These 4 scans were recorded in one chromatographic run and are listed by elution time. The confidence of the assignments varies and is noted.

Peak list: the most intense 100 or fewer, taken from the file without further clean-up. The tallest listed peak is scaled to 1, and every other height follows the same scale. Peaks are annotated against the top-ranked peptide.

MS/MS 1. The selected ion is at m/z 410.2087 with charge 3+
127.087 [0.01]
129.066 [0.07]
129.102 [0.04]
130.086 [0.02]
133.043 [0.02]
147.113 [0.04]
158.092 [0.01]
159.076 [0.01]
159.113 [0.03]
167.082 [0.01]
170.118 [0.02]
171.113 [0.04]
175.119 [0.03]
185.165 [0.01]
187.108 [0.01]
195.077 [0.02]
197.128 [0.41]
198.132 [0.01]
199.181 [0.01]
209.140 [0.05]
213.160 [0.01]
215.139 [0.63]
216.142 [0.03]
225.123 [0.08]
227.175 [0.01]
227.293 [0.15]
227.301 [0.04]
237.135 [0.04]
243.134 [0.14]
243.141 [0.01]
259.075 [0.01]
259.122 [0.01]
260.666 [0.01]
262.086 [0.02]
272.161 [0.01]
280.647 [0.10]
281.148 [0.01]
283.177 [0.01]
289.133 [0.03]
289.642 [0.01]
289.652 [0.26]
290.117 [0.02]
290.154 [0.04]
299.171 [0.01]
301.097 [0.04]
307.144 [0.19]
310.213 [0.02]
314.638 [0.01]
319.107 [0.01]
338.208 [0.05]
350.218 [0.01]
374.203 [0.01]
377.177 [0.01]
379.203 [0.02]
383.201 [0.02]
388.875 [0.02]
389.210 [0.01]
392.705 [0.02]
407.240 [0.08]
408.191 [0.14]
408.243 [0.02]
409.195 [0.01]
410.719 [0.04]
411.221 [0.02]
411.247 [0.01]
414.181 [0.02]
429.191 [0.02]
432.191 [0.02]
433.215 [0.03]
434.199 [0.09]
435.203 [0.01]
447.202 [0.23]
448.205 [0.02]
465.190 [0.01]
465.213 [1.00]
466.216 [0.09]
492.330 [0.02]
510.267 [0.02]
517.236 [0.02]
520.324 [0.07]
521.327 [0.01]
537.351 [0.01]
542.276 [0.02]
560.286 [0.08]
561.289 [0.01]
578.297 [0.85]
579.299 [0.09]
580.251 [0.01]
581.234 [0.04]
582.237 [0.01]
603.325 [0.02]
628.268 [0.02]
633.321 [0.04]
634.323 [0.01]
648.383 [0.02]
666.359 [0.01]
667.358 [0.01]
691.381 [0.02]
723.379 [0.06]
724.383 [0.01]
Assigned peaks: 175.119 -> y1 +R | 377.177 -> y3 +SN[Deamidated] | 434.199 -> y4 +G | 581.234 -> y5 +M[Oxidation] | 237.135 -> b2 +HV | 350.218 -> b3 +I | 407.240 -> b4 +G | 520.324 -> b5 +L | 260.666 -> b5(2+) | 648.383 -> b6 +Q | 158.092 -> y1-NH3 | 517.236 -> y5-CH4SO | 209.140 -> a2 | 492.330 -> a5 | 388.875 -> prec-CH4SO(3+) | 389.210 -> prec-CH4SO(3+) iso1 | 408.243 -> b4 iso1 | 435.203 -> y4 iso1 | 521.327 -> b5 iso1 | 582.237 -> y5 iso1
Possible peptides:
- HVIGLQM[Oxidation]GSN[Deamidated]R	85%

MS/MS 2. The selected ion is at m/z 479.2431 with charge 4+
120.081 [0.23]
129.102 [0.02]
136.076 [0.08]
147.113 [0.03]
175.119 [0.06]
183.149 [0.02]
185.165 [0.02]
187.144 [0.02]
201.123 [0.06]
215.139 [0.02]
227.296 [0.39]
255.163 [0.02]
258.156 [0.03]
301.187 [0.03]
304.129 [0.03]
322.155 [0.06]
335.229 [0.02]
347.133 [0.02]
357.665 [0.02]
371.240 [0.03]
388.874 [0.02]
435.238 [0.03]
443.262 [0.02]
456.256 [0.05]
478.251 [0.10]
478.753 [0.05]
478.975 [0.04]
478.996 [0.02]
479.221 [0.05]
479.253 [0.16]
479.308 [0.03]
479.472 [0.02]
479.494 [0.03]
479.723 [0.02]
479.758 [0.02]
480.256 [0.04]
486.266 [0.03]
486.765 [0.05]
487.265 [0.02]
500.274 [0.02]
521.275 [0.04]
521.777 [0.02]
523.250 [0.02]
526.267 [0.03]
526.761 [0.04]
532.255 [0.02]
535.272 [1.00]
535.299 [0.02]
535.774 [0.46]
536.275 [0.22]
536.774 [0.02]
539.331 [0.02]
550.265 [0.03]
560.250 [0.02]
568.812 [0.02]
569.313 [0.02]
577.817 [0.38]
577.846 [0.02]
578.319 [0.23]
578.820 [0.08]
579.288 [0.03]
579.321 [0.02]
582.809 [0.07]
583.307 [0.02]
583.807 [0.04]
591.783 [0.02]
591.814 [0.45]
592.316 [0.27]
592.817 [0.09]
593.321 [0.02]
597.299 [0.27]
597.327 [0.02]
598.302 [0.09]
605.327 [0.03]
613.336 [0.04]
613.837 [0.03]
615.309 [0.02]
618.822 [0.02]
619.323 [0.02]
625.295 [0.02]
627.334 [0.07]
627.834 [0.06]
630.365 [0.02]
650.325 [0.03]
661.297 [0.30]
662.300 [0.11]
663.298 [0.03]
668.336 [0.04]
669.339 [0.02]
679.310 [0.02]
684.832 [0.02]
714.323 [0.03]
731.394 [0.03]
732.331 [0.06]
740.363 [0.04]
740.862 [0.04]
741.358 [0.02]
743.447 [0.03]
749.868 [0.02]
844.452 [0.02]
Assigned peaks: 175.119 -> y1 +R | 322.155 -> y2 +M[Oxidation] | 435.238 -> y3 +I | 550.265 -> y4 +D | 661.297 -> y5 +E[Dehydrated] | 732.331 -> y6 +A | 456.256 -> b4 | 535.272 -> b9(2+) | 591.814 -> b10(2+) +L | 627.334 -> b11(2+) +A | 740.363 -> b13(2+) +E[Dehydrated]D | 258.156 -> y2-CH4SO | 371.240 -> y3-CH4SO | 486.266 -> y4-CH4SO | 532.255 -> y4-H2O | 597.299 -> y5-CH4SO | 668.336 -> y6-CH4SO | 714.323 -> y6-H2O | 357.665 -> y6-H2O(2+) | 526.267 -> b9-H2O(2+) | 526.761 -> b9-NH3(2+) | 582.809 -> b10-H2O(2+) | 618.822 -> b11-NH3(2+) | 535.774 -> b9(2+) iso1 | 536.275 -> b9(2+) iso2 | 536.774 -> b9(2+) iso3 | 583.307 -> b10-H2O(2+) iso1 | 592.316 -> b10(2+) iso1 | 592.817 -> b10(2+) iso2 | 593.321 -> b10(2+) iso3 | 598.302 -> y5-CH4SO iso1 | 619.323 -> b11-NH3(2+) iso1 | 627.834 -> b11(2+) iso1 | 662.300 -> y5 iso1 | 663.298 -> y5 iso2 | 669.339 -> y6-CH4SO iso1 | 740.862 -> b13(2+) iso1 | 741.358 -> b13(2+) iso2
Possible peptides:
- ARVEVERDNLAE[Dehydrated]DIM[Oxidation]R	65%
- ARVEVERDNLAED[Dehydrated]IM[Oxidation]R	25%
The site of the modification is ambiguous.

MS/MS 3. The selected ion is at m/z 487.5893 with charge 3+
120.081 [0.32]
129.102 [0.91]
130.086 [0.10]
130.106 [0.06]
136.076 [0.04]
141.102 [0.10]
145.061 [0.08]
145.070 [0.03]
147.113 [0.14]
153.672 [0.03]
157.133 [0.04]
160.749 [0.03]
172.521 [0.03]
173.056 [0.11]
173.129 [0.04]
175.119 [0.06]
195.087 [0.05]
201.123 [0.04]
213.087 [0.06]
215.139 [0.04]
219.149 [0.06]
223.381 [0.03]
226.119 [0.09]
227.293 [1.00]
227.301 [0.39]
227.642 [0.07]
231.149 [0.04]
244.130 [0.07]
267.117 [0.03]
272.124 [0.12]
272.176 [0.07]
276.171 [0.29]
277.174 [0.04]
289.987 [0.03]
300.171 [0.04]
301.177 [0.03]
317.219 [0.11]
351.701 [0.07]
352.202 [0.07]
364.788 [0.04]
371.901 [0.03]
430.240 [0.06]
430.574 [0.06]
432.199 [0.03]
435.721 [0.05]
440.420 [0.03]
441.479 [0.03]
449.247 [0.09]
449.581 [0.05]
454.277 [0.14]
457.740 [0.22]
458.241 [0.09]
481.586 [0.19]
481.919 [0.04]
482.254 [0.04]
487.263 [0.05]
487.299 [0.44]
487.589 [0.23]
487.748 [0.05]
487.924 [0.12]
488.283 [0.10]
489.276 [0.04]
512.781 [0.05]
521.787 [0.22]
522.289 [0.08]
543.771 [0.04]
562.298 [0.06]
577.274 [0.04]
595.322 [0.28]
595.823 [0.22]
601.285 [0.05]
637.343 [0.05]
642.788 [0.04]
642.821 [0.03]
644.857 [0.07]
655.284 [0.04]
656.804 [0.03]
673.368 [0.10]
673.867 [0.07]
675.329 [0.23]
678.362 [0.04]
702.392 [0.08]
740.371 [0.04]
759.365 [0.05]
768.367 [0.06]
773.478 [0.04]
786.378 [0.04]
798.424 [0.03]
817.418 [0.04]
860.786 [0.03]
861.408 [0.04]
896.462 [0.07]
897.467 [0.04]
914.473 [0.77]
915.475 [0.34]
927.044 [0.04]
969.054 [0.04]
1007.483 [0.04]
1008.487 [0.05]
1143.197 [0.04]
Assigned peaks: 147.113 -> y1 +K | 317.219 -> y3 +GL | 454.277 -> y4 +H | 227.642 -> y4(2+) | 702.392 -> y6 +TF | 351.701 -> y6(2+) | 817.418 -> y7 +D | 914.473 -> y8 +P | 457.740 -> y8(2+) | 521.787 -> y9(2+) +K | 595.322 -> y10(2+) +F | 644.857 -> y11(2+) +V | 430.240 -> y11(3+) | 673.368 -> y12(2+) +G | 449.247 -> y12(3+) | 173.056 -> b2 +DG | 272.124 -> b3 +V | 759.365 -> b7 | 1007.483 -> b9 +TF | 601.285 -> b11(2+) +HG | 129.102 -> y1-H2O | 130.086 -> y1-NH3 | 896.462 -> y8-H2O | 512.781 -> y9-H2O(2+) | 145.061 -> a2 | 244.130 -> a3 | 481.586 -> prec-H2O(3+) | 487.589 -> prec(3+) | 655.284 -> internal-PDTFHG | 120.081 -> imm F | 130.106 -> y1-H2O iso1 | 430.574 -> y11(3+) iso1 | 449.581 -> y12(3+) iso1 | 458.241 -> y8(2+) iso1 | 481.919 -> prec-H2O(3+) iso1 | 482.254 -> prec-H2O(3+) iso2 | 487.924 -> prec(3+) iso1 | 522.289 -> y9(2+) iso1 | 595.823 -> y10(2+) iso1 | 673.867 -> y12(2+) iso1 | 897.467 -> y8-H2O iso1 | 915.475 -> y8 iso1 | 1008.487 -> b9 iso1
Possible peptides:
- DGVFKPDTFHGLK	99%

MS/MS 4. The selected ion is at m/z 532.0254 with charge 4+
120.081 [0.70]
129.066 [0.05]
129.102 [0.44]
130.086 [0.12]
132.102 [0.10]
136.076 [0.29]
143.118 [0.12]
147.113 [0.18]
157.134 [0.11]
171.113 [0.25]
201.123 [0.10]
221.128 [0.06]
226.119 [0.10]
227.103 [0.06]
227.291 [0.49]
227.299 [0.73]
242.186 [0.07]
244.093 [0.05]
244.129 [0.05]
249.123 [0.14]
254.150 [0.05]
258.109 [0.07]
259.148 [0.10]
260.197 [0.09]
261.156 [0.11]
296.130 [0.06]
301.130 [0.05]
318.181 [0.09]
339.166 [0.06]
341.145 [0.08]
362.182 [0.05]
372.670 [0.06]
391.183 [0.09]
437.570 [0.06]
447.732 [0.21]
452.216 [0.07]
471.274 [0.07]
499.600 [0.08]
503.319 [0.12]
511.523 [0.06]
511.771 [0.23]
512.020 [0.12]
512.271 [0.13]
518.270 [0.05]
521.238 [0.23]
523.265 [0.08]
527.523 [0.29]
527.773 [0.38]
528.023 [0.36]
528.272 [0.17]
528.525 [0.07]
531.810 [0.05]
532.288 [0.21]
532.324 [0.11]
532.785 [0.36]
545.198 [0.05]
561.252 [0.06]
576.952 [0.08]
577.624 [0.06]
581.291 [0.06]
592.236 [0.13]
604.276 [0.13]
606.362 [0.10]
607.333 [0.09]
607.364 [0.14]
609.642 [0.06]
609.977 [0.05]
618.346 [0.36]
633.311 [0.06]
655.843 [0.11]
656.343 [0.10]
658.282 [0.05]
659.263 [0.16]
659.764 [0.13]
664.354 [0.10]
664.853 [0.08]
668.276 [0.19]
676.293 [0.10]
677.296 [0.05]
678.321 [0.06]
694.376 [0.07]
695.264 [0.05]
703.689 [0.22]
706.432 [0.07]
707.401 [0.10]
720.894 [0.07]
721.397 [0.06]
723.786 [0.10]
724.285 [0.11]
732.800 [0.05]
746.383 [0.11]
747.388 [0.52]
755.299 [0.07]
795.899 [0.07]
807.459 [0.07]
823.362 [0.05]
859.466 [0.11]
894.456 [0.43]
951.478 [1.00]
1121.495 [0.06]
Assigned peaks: 147.113 -> y1 +K | 521.238 -> y4 +C[Carbamidomethyl]VN[Deamidated] | 668.276 -> y5 +M[Oxidation] | 391.183 -> y6(2+) +I | 1121.495 -> y9 +PEN | 561.252 -> y9(2+) | 795.899 -> y13(2+) | 609.642 -> y15(3+) +VH | 129.102 -> y1-H2O | 130.086 -> y1-NH3 | 244.129 -> y2-H2O | 604.276 -> y5-CH4SO | 518.270 -> b5-NH3 | 259.148 -> b5-H2O(2+) | 746.383 -> b7-NH3 | 859.466 -> b8-NH3 | 607.333 -> b11-NH3(2+) | 664.354 -> b12-NH3(2+) | 720.894 -> b13-NH3(2+) | 527.523 -> prec-H2O(4+) | 527.773 -> prec-NH3(4+) | 528.023 -> prec-NH3(4+) iso1 | 528.272 -> prec-NH3(4+) iso2 | 528.525 -> prec-NH3(4+) iso3 | 609.977 -> y15(3+) iso1 | 664.853 -> b12-NH3(2+) iso1 | 721.397 -> b13-NH3(2+) iso1
Possible peptides:
- QGIVHLDLKPENIM[Oxidation]C[Carbamidomethyl]VN[Deamidated]K	75%

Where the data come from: The biological source of the sample is Homo sapiens. Carotid endarterectomy specimens from symptomatic and asymptomatic patients were dissected into the maximally diseased plaque zone and adjacent marginal zones. Extracellular vesicles were isolated from each region and profiled by label-free proteomics alongside a subset of intact tissues. The aim is to see how the plaque vesicle proteome differs by symptom status and tissue region. Digestion of the proteins employed trypsin. The spectra come from Orbitrap Exploris 480, and fragmentation was by HCD.